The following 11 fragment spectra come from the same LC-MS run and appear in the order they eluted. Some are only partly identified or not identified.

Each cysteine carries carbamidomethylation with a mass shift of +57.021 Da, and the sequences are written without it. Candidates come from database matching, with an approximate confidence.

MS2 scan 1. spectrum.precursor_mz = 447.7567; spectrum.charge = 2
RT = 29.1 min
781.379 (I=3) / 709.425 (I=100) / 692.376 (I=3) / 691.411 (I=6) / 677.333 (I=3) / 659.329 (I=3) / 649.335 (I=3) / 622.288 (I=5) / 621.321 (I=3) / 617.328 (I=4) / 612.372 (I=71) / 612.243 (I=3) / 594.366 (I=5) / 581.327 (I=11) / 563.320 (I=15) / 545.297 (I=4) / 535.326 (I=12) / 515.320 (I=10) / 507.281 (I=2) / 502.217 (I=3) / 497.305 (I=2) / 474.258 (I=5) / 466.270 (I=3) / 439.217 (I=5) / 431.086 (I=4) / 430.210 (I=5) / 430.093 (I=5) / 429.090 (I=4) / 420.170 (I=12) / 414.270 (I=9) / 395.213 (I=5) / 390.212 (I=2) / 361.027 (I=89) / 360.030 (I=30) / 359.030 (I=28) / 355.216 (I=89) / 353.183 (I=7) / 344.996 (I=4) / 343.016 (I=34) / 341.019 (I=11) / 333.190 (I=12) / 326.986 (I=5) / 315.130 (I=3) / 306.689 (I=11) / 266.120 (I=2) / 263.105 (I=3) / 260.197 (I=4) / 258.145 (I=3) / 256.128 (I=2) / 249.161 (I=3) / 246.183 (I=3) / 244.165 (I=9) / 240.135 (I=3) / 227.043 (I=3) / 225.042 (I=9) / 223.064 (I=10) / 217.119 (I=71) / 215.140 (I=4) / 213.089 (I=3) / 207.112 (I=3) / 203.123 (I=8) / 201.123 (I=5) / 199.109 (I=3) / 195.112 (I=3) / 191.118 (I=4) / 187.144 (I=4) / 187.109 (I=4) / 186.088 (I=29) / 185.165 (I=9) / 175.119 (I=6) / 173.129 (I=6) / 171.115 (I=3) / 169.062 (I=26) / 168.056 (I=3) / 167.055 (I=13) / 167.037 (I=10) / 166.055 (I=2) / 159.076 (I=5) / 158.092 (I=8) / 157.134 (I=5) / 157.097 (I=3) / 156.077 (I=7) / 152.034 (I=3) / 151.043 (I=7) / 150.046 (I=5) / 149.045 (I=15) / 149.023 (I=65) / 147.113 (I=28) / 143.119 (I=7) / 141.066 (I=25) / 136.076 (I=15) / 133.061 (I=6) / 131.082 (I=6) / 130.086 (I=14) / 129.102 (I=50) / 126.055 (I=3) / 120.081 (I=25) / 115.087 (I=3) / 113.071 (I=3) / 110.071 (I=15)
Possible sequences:
- ANPPTGPLK [0.99]
Modified residues: none
Interpreted peaks:
y1-H2O 129.102
y1-NH3 130.086
y1 147.113
a2 158.092
b2-NH3 169.062
b2 186.088
y5-H2O++ 249.161
PTG internal 256.128
y2 260.197
y6++ 306.689
PPTG internal 353.183
y7++ 355.216
y4 414.270
PTGPL internal 466.270
y5-H2O 497.305
y5 515.320
PPTGPL internal 563.320
y6-H2O 594.366
y6 612.372
y7-H2O 691.411
y7 709.425

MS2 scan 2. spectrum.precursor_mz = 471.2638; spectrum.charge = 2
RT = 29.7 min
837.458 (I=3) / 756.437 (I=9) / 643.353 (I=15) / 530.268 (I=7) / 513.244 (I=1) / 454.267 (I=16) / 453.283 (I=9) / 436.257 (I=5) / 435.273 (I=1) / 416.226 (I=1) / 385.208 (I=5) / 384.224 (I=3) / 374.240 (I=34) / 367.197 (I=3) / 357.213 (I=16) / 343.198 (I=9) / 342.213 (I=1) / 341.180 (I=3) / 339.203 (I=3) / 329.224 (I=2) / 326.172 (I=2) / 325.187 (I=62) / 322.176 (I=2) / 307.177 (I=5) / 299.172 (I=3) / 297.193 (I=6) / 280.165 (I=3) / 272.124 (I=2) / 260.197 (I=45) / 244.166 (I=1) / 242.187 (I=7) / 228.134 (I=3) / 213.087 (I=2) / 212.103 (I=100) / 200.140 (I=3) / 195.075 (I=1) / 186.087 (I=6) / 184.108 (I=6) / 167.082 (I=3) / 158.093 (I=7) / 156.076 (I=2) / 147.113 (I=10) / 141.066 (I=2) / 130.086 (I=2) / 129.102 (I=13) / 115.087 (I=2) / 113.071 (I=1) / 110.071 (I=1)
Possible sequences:
- NAIINSGPR [0.75]
Interpreted peaks:
a2 158.093
b2 186.087
b3 299.172
y4 416.226
y5-NH3 513.244
y5 530.268
y6 643.353
y7 756.437

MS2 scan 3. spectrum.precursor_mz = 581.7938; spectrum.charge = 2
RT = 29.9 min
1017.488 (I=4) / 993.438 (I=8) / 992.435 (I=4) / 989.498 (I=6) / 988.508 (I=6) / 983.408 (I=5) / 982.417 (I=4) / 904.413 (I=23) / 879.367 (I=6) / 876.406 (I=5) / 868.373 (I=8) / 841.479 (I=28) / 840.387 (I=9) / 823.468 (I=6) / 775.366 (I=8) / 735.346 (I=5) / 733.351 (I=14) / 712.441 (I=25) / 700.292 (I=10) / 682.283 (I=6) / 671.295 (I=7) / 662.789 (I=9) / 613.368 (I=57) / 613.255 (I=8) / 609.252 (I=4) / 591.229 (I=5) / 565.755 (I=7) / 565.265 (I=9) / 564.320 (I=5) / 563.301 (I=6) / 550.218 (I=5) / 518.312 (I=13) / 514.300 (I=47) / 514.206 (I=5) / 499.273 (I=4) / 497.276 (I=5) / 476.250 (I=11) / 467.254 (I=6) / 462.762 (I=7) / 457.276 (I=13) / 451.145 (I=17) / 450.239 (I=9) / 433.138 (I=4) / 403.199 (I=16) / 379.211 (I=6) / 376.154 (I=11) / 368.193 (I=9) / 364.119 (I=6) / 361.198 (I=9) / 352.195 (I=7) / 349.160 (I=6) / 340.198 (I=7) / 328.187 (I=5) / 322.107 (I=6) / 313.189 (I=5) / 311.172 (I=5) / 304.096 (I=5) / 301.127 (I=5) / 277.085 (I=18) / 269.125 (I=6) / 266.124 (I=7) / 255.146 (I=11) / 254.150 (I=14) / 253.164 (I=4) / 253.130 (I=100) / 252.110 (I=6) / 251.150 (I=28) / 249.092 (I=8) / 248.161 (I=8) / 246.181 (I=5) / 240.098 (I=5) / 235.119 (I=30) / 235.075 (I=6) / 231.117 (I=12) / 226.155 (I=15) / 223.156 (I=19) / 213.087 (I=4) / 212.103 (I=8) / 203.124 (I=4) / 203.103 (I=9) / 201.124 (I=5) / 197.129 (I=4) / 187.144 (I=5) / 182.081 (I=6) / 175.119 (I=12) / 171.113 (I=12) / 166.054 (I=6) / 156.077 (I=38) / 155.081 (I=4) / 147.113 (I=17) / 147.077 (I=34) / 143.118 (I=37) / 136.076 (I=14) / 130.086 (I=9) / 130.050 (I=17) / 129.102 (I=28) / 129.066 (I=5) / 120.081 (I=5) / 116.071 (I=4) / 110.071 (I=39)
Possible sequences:
- SSM[+15.9949]EVVGPNVK [0.99]
Modified residues: oxidation on M3
Interpreted peaks:
y1-H2O 129.102
y1-NH3 130.086
a2 147.077
y1 147.113
y2 246.181
VGP internal 254.150
GPN internal 269.125
b3-H2O 304.096
PNV internal 311.172
b3 322.107
EVV internal 328.187
SM[+15.9949]E internal 364.119
VGPN internal 368.193
M[+15.9949]EV internal 376.154
b4-H2O 433.138
b4 451.145
y4 457.276
y5-NH3 497.276
y5 514.300
b5 550.218
y6 613.368
y7 712.441
y8-H2O 823.468
y8 841.479
y9 988.508

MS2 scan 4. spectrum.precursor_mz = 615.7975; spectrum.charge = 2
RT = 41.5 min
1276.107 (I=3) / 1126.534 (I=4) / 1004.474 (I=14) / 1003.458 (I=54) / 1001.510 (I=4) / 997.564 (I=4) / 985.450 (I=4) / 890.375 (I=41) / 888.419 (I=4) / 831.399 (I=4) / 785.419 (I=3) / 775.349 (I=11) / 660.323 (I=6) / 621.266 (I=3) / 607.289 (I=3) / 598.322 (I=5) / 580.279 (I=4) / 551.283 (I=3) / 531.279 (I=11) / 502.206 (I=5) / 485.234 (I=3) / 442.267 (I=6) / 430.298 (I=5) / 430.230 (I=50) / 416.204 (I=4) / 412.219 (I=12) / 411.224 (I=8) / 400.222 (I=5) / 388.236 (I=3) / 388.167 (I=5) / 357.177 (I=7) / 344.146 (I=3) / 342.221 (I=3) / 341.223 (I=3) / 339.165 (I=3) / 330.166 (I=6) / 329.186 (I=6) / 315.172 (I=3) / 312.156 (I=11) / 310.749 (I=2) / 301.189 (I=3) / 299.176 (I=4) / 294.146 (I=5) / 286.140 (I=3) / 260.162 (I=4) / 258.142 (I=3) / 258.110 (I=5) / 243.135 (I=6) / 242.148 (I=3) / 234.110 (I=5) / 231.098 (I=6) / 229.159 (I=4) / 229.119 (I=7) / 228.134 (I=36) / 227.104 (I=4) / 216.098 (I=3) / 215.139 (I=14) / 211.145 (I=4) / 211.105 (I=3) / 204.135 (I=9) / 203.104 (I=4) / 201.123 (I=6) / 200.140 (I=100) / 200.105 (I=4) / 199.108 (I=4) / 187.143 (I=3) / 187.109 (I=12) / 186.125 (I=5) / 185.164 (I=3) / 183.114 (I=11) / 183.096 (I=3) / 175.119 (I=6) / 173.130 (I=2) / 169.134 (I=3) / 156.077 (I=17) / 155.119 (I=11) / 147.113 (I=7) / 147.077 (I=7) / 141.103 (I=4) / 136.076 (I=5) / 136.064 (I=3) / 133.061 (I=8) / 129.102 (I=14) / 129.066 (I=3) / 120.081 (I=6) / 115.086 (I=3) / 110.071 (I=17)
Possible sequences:
- NIIDDETPEGK [0.99]
Modified residues: none
Interpreted peaks:
y1-H2O 129.102
y1 147.113
y2-H2O 186.125
y2-NH3 187.109
TP internal 199.108
a2 200.140
ID-CO internal 201.123
ET-CO internal 203.104
y2 204.135
b2-NH3 211.105
PE internal 227.104
b2 228.134
ID internal 229.119
ET internal 231.098
y3-H2O 315.172
b3 341.223
IDD internal 344.146
y4-H2O 412.219
y4 430.230
y5 531.279
prec-NH3++ 607.289
y6 660.323
y7 775.349
y8 890.375
y9-H2O 985.450
y9 1003.458

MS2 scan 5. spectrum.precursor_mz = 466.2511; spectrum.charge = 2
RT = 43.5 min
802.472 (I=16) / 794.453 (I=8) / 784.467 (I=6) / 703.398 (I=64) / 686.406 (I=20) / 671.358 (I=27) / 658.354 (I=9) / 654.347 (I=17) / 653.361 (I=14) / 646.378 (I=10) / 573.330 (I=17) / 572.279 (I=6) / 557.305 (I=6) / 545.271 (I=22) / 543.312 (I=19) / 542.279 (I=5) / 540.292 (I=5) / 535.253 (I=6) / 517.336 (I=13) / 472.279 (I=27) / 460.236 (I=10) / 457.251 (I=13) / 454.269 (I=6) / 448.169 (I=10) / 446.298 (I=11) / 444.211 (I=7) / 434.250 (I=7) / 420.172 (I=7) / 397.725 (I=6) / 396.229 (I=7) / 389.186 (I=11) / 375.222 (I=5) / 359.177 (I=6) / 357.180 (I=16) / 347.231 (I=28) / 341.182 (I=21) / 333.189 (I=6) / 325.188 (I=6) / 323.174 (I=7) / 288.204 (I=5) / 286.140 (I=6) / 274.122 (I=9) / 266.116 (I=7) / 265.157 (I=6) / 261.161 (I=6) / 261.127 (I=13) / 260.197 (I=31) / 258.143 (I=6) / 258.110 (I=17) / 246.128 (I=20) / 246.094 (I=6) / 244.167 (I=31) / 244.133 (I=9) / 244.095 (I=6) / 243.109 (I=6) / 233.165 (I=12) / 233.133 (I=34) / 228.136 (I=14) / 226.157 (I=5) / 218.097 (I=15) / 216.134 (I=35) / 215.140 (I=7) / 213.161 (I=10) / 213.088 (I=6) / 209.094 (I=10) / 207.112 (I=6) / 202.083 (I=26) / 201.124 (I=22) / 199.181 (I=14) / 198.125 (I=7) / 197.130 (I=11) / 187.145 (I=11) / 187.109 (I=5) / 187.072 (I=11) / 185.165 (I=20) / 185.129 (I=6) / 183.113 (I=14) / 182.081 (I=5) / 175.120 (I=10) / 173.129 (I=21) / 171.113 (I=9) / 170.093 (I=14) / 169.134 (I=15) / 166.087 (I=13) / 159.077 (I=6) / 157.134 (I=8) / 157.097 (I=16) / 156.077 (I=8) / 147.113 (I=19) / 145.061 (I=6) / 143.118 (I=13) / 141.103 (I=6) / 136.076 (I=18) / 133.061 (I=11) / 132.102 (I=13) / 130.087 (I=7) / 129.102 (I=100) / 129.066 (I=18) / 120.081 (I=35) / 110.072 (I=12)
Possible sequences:
- M[+15.9949]LQAPDKL [0.95]
Modified residues: oxidation on M1
Interpreted peaks:
y1 132.102
b2-CH4SO 197.130
a2 233.133
y2 260.197
b2 261.127
b3-CH4SO 325.188
y3 375.222
b3 389.186
prec-CH4SO++ 434.250
y4-H2O 454.269
prec-H2O++ 457.251
y4 472.279
y5 543.312
y6-H2O 653.361
y6-NH3 654.347
y7 784.467

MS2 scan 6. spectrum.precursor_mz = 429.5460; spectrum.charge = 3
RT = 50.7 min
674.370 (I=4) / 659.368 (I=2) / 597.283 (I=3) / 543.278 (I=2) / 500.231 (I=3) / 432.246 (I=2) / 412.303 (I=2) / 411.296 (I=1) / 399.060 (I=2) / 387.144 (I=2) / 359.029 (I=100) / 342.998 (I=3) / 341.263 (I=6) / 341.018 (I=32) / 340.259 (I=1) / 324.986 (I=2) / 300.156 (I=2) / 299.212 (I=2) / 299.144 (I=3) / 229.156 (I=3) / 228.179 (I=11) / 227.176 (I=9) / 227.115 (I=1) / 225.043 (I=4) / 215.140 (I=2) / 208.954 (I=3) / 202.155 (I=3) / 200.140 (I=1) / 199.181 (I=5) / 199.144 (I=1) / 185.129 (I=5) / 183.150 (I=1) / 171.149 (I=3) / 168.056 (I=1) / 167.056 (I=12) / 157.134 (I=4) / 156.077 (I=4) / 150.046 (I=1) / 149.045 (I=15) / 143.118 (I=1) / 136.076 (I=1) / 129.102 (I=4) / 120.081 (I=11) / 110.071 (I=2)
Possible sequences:
- AKVDEFPLCAH [0.90]
Modified residues: only the fixed ones
Interpreted peaks:
immonium H 110.071
immonium F 120.081
y1 156.077
b2 200.140
y2 227.115
y5++ 299.144
b3 299.212
y3 387.144
y4 500.231
b5 543.278
y5 597.283

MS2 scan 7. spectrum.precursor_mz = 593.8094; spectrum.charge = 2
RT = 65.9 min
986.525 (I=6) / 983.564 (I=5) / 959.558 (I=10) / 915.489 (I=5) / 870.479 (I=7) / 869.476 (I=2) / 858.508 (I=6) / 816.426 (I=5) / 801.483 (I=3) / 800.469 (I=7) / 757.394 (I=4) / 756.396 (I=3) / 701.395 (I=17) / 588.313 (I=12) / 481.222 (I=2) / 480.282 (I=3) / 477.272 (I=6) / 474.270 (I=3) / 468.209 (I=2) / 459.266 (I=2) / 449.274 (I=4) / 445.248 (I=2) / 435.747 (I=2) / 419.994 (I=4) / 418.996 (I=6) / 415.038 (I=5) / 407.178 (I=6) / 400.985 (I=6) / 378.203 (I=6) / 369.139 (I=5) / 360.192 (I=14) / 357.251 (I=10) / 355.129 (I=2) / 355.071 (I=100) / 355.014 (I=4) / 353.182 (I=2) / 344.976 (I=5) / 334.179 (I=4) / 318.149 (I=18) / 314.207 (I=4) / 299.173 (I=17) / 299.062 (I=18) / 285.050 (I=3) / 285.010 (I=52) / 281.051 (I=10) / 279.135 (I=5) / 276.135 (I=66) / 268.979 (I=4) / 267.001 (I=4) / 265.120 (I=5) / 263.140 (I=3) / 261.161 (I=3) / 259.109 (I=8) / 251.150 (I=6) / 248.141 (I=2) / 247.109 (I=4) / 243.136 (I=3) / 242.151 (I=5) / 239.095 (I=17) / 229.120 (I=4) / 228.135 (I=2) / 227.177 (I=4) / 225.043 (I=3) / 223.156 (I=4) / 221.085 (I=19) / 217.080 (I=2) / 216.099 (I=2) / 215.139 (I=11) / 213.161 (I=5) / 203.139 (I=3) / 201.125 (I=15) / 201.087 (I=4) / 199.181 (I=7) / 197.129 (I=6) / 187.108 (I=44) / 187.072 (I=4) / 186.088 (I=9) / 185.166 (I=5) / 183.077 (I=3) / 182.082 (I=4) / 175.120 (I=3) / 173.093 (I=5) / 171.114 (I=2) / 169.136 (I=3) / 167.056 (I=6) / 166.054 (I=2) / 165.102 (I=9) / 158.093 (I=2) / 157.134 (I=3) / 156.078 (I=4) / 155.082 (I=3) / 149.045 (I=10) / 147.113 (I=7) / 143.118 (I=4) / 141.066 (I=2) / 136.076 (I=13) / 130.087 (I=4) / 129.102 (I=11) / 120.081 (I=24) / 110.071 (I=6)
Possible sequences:
- EAADVLNGIER [0.90]
Modified residues: none
Interpreted peaks:
y1-NH3 158.093
a2 173.093
y1 175.120
b2-H2O 183.077
b2 201.087
b4-H2O 369.139
b5-H2O 468.209
y4 474.270
y5 588.313
y6 701.395
y7 800.469
y8 915.489
y9 986.525

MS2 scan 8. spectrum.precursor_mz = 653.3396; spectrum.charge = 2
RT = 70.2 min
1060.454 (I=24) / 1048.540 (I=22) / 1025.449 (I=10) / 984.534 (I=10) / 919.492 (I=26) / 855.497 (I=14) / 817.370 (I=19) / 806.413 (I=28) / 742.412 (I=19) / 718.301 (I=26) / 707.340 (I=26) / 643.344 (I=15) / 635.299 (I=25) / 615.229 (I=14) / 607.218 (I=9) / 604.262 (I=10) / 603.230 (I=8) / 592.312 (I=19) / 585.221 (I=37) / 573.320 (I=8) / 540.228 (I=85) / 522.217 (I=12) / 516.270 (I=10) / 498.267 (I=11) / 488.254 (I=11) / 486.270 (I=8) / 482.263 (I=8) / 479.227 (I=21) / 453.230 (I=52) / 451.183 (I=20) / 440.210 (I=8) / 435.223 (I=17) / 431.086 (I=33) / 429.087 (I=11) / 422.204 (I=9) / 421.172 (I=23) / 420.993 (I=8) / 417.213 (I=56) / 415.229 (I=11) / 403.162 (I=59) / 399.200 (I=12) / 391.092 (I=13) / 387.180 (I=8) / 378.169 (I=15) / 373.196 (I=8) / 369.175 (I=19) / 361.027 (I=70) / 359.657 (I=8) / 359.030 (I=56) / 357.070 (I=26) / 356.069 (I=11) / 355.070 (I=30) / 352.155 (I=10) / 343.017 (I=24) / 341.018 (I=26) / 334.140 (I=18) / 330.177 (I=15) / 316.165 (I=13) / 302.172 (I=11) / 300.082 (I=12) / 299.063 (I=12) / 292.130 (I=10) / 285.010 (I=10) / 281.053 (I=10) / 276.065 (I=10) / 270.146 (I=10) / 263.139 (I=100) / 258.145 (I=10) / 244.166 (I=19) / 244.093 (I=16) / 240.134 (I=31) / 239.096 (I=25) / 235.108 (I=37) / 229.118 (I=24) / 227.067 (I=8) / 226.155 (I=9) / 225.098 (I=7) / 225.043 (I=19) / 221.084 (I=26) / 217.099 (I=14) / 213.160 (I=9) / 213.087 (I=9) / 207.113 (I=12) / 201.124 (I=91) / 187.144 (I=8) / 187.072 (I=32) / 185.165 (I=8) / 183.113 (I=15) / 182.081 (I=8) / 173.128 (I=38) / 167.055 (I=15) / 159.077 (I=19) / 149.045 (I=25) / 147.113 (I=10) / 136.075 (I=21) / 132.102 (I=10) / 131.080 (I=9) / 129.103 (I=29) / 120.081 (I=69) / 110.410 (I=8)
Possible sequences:
- GTVELVDIGM[+15.9949]QK [0.90]
Modified residues: oxidation on M10
Interpreted peaks:
y1-H2O 129.103
a2 131.080
y1 147.113
b2 159.077
b3-H2O 240.134
b3 258.145
b4-H2O 369.175
y4-CH4SO 415.229
y3 422.204
y4 479.227
b5-H2O 482.263
y5 592.312
y6-CH4SO 643.344
y6 707.340
y7-CH4SO 742.412
y7 806.413
y8-CH4SO 855.497
y8 919.492
y9-CH4SO 984.534
y9 1048.540

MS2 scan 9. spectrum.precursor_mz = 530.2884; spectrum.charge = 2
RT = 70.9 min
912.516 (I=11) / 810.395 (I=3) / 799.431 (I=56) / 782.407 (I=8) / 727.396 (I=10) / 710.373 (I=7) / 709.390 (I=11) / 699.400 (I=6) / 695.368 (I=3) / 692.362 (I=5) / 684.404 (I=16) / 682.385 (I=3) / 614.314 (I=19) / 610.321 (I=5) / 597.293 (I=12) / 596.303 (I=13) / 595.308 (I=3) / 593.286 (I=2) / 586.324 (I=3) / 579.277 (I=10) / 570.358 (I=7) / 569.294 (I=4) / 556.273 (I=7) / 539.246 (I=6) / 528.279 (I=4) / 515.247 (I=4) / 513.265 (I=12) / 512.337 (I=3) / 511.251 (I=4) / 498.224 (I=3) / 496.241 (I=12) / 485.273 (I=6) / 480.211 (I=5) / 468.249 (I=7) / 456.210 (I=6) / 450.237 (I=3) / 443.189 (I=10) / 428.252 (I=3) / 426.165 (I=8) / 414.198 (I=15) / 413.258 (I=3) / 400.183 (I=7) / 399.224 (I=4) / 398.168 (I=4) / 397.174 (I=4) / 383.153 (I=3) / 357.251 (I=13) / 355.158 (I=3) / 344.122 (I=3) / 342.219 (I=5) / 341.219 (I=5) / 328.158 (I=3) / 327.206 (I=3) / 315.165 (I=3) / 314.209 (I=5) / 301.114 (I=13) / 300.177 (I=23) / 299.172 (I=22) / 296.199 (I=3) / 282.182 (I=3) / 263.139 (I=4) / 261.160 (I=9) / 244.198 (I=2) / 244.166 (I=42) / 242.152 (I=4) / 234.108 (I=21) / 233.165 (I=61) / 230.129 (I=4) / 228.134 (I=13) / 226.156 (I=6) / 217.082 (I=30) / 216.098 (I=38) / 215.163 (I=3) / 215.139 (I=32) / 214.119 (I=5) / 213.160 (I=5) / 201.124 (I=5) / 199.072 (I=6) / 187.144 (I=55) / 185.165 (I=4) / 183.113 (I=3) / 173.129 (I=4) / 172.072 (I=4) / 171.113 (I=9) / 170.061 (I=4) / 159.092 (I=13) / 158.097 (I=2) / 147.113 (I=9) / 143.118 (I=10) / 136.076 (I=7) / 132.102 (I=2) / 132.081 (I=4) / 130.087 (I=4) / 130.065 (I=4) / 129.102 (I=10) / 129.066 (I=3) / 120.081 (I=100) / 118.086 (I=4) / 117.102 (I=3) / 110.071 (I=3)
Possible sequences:
- TIVNGELVQS [0.99]
Modified residues: none
Interpreted peaks:
a2 187.144
b2 215.139
y2-H2O 216.098
y2-NH3 217.082
y2 234.108
b3-H2O 296.199
NGE internal 301.114
b3 314.209
y3-H2O 315.165
IVN internal 327.206
LVQ internal 341.219
GELV internal 399.224
VNGE internal 400.183
NGEL internal 414.198
b4 428.252
b5-NH3 468.249
b5 485.273
a6 586.324
b6-H2O 596.303
b6-NH3 597.293
b6 614.314
a7 699.400
b7-H2O 709.390
b7-NH3 710.373
b7 727.396

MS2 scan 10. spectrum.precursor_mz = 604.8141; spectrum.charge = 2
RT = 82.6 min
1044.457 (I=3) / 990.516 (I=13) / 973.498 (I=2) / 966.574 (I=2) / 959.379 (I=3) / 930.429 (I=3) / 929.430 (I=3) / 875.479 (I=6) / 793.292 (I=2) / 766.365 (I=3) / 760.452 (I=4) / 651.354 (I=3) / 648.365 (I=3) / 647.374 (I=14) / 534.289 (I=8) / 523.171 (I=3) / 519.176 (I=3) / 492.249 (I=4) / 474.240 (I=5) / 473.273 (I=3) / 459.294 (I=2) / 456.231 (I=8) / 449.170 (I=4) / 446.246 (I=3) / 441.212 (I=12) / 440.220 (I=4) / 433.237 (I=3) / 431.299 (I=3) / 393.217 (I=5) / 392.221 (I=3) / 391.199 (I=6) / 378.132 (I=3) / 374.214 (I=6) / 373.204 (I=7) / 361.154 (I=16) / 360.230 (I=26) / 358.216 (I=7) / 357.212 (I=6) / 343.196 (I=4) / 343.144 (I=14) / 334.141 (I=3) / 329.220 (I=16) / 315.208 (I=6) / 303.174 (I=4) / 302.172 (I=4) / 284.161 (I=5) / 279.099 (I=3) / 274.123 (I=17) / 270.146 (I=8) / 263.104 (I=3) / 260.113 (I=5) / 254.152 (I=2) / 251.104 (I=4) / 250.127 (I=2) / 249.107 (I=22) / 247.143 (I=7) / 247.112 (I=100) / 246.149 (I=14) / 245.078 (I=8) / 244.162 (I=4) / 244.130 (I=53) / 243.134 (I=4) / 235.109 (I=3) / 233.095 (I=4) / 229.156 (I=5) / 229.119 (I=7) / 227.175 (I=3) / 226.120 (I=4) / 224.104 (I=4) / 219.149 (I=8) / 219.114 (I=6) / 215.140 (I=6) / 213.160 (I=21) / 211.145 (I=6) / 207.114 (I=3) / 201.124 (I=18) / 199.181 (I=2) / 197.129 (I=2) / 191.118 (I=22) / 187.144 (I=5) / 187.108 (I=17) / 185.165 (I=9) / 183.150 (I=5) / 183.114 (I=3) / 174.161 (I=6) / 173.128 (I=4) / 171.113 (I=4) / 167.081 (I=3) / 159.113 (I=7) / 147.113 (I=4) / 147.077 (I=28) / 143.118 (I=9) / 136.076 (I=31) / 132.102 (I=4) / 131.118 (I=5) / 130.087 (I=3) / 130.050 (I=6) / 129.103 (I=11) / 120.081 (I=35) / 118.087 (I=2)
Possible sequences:
- AFDDILTNTAK [0.90]
Modified residues: none
Interpreted peaks:
immonium F 120.081
y1-H2O 129.103
y1-NH3 130.087
y1 147.113
a2 191.118
y2-NH3 201.124
b2 219.114
y3-NH3 302.172
b3 334.141
y4 433.237
b4 449.170
y5 534.289
y6 647.374
y7 760.452
y8 875.479
y9-NH3 973.498
y9 990.516

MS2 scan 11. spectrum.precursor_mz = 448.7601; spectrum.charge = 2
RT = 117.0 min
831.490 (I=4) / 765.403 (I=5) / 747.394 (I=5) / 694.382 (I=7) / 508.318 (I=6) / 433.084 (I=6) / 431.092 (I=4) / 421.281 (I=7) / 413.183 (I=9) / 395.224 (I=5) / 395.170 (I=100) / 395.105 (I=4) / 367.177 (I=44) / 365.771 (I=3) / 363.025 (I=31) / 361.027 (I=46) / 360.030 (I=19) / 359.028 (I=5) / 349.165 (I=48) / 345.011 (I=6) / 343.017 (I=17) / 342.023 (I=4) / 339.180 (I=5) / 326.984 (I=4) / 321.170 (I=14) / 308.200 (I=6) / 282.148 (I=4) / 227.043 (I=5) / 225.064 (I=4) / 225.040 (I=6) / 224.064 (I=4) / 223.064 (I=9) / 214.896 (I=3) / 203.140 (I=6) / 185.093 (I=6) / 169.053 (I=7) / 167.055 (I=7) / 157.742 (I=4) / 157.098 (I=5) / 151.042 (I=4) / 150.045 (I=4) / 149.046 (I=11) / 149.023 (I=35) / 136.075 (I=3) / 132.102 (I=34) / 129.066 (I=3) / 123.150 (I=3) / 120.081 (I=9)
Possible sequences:
- SPPLLEGAL [0.75]
Interpreted peaks:
y1 132.102
a2 157.098
b2 185.093
y2 203.140
b3 282.148
b4 395.224
b5 508.318
b7 694.382
b8-H2O 747.394
b8 765.403

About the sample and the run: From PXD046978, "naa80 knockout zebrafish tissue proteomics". The sample analysed here came from Danio rerio. Conditions of this sample: material: gut; genotype: wild type. Digestion protease: trypsin. The instrument was Orbitrap Exploris 480, and the fragmentation method was HCD.